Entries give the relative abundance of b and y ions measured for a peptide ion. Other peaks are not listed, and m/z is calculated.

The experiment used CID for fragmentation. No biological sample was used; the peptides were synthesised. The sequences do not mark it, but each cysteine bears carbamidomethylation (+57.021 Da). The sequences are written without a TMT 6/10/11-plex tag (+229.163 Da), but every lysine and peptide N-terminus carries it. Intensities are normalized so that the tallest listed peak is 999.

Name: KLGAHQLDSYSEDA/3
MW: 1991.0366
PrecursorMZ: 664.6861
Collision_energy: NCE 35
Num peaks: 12
421.157 91 y4
483.318 318 b5 2+
547.348 545 b6 2+
584.220 91 y5
587.428 136 b1
603.890 500 b7 2+
646.773 45 y12 2+
704.919 363 b9 2+
786.279 999 y7
829.967 454 b11 2+
894.488 772 b12 2+
952.002 45 b13 2+

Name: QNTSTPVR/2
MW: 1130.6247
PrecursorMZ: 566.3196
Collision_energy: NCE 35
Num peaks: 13
175.119 230 y1
274.187 20 y2
358.229 210 b1
371.240 160 y3
387.709 20 y7 2+
472.288 260 y4
559.320 90 y5
573.319 110 b3
660.367 380 y6
761.399 999 b5
774.410 480 y7
858.452 30 b6
957.520 659 b7

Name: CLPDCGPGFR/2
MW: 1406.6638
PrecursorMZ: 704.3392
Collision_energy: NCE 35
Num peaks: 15
322.187 10 y2
390.201 470 b1
476.262 90 y4
503.285 390 b2
533.283 50 y5
600.338 50 b3
693.314 999 y6
715.365 909 b4
808.341 40 y7
875.395 70 b5
905.393 400 y8
932.417 120 b6
1018.477 150 y9
1086.491 50 b8
1233.559 60 b9

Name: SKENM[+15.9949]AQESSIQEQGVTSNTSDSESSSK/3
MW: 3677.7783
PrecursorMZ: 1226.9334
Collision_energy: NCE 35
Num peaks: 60
376.276 68 y1
402.255 23 b3 2+
459.276 23 b4 2+
463.308 91 y2
550.340 91 y3
632.342 68 b7 2+
637.372 272 y4
674.460 68 b2
696.863 159 b8 2+
729.841 45 y12 2+
740.379 45 b9 2+
766.414 91 y5
783.895 204 b10 2+
803.503 68 b3
840.437 91 b11 2+
853.446 704 y6
871.916 45 y15 2+
904.467 318 b12 2+
917.546 68 b4
968.473 454 y7
968.988 250 b13 2+
1000.466 340 y17 2+
1033.017 545 b14 2+
1055.505 409 y8
1057.008 68 y18 2+
1061.528 340 b15 2+
1064.581 136 b5
1111.062 999 b16 2+
1135.618 68 b6
1144.040 45 y20 2+
1156.553 340 y9
1161.586 431 b17 2+
1208.562 204 y21 2+
1262.124 272 b19 2+
1263.677 136 b7
1270.596 295 y10
1272.591 68 y22 2+
1312.647 182 b20 2+
1356.163 68 b21 2+
1357.628 568 y11
1381.627 318 y24 2+
1392.719 159 b8
1413.677 704 b22 2+
1457.193 114 b23 2+
1458.676 999 y12
1479.751 91 b9
1521.714 272 b24 2+
1557.744 136 y13
1565.230 68 b25 2+
1566.783 91 b10
1608.746 45 b26 2+
1614.766 477 y14
1652.262 91 b27 2+
1679.867 250 b11
1681.799 45 y27 2+
1742.824 114 y15
1807.926 91 b12
1871.867 159 y16
1936.969 45 b13
1999.925 91 y17

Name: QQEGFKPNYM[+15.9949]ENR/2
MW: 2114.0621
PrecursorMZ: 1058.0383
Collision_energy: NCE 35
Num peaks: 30
358.229 120 b1
418.204 30 y3
486.287 150 b2
565.240 20 y4
588.843 20 b6 2+
615.330 529 b3
672.351 80 b4
694.390 50 b8 2+
728.303 40 y5
750.877 180 y10 2+
775.922 70 b9 2+
815.398 40 y11 2+
819.420 180 b5
842.346 20 y6
849.440 30 b10 2+
879.428 110 y12 2+
913.961 30 b11 2+
939.399 759 y7
970.982 130 b12 2+
1176.678 999 b6
1273.730 20 b7
1296.657 100 y8
1387.773 100 b8
1443.725 30 y9
1500.747 290 y10
1550.837 80 b9
1629.789 30 y11
1757.848 40 y12
1826.915 90 b11
1940.958 70 b12

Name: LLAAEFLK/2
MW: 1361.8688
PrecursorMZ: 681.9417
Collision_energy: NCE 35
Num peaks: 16
343.254 999 b1
376.276 257 y1
454.276 57 y6 2+
456.338 400 b2
489.360 200 y2
510.818 143 y7 2+
527.375 514 b3
598.413 257 b4
636.428 571 y3
727.455 342 b5
765.471 285 y4
836.508 400 y5
874.524 228 b6
907.545 571 y6
987.608 200 b7
1020.629 571 y7